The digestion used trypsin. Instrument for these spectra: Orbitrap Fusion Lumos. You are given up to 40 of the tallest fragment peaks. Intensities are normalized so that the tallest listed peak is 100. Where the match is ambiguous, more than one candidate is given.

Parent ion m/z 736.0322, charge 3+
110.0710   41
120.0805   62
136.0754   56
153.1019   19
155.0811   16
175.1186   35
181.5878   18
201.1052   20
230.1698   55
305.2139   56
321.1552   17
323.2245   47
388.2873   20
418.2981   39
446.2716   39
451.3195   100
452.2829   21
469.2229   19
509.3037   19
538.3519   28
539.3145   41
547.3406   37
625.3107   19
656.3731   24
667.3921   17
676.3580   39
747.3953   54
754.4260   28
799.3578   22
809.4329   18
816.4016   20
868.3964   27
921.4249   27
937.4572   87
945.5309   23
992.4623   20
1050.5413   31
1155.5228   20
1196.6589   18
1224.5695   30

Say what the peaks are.
451.3195: y1, 538.3519: y2, 667.3921: y3, 754.4260: y4, 418.2981: b1, 547.3406: b2, 809.4329: b4, 1224.5695: b8, 120.0805: F immonium, 305.2139: cleaved tag

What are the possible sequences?
* [TMTpro]-IEFDNDADPMSESK[TMTpro] (99%)

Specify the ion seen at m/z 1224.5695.
m/z 1224.5695 is b8: the first 8 residues (IEFDNDAD), charge 1+.

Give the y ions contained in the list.
y1, y2, y3 and y4.